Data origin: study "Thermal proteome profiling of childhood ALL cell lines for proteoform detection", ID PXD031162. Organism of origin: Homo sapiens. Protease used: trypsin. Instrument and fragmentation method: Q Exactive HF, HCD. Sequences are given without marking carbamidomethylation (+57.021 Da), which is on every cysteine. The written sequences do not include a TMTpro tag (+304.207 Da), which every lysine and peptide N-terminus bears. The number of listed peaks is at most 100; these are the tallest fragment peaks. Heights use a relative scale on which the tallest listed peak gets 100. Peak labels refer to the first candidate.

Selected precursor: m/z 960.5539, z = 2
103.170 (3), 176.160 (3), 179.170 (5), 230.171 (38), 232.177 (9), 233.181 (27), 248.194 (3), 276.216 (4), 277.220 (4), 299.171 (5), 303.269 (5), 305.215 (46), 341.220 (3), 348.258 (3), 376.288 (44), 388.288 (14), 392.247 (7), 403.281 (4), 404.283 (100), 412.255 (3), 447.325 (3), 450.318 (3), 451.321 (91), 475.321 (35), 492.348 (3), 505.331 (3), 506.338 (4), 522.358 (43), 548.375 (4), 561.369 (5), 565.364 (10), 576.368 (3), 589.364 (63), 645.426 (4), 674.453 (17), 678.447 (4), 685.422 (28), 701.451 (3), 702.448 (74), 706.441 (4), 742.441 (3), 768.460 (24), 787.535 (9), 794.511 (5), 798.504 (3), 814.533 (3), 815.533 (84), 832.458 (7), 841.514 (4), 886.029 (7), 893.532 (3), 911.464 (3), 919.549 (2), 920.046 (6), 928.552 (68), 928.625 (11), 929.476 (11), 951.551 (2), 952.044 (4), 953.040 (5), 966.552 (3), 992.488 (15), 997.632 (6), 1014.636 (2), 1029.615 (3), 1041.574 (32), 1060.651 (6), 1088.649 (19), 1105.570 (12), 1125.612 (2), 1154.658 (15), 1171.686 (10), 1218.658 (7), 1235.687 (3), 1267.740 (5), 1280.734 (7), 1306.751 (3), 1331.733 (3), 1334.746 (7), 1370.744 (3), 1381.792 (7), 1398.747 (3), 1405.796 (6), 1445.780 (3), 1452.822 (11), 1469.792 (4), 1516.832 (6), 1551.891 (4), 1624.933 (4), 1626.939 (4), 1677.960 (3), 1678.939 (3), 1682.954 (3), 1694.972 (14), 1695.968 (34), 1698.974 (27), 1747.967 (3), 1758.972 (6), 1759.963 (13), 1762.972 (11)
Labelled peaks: 299.17 -> int ANL | 305.22 -> tag ion | 341.22 -> int NLL | 376.29 -> a1 | 404.28 -> b1 | 412.26 -> int ANLL | 447.33 -> a2 | 451.32 -> y1 | 475.32 -> b2 | 505.33 -> y2-NH3 | 522.36 -> y2 | 561.37 -> a3 | 589.36 -> b3 | 674.45 -> a4 | 685.42 -> y3 | 702.45 -> b4 | 768.46 -> y4-CH4SO | 787.54 -> a5 | 798.50 -> b5-NH3 | 815.53 -> b5 | 832.46 -> y4 | 928.55 -> prec-CH4SO²⁺ | 928.63 -> b6 | 951.55 -> prec-H2O²⁺ | 952.04 -> prec-NH3²⁺ | 992.49 -> y5 | 1041.57 -> y6-CH4SO | 1060.65 -> a7 | 1088.65 -> b7 | 1105.57 -> y6 | 1154.66 -> y7-CH4SO | 1171.69 -> b8-CH4SO | 1218.66 -> y7 | 1235.69 -> b8 | 1267.74 -> y8-CH4SO | 1331.73 -> y8 | 1334.75 -> b9-CH4SO | 1370.74 -> a9 | 1381.79 -> y9-CH4SO | 1398.75 -> b9 | 1445.78 -> y9 | 1452.82 -> y10-CH4SO | 1469.79 -> b10 | 1516.83 -> y10
Assignment: VANLLLCM[Oxidation]YAK
ID confidence: very high, 99%
Chemical formula: C74[13C]14H148N16[15N]4O22S2
Monoisotopic mass: 1919.0870 Da
Precursor error: +3.3 ppm
Share of listed intensity explained: 71%
Bonds covered: 10 of 10
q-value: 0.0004
Measured neutral mass: 1919.093 Da
Order taken from the database: none